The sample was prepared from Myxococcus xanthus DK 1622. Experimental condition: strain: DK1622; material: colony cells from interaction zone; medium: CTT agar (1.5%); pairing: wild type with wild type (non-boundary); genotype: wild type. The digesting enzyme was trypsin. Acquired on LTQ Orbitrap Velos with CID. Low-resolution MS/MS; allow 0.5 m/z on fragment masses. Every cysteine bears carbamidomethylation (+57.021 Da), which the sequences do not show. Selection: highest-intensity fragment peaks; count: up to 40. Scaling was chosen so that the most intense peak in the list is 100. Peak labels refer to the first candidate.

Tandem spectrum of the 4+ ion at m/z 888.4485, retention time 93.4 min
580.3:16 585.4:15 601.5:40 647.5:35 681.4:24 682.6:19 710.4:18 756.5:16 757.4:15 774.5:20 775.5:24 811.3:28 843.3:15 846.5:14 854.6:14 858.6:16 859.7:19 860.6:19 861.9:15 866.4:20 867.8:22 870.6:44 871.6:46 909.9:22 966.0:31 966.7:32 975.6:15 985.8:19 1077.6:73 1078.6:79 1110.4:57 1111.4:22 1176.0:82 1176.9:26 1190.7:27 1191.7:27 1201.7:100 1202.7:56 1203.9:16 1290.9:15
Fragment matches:
  601.5 y11^2+
  647.5 y6
  775.5 y7
  867.8 y16^2+
  909.9 b18^2+
  966.0 b19^2+
  966.7 y18^2+
  975.6 y9
  1110.4 b22^2+
  1176.0 b23^2+
  1201.7 y11
  1202.7 y11 iso1
Candidate peptides:
- EAVAQVPGLKPEDIGDVVLGCAMPEAEQGMNVAR, 0.90
Modified residues: only the fixed ones
Precursor error: +10.8 ppm
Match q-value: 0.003
Protein: acetyl-CoA C-acyltransferase (MXAN_5135, Q1D234)
Location: 47-80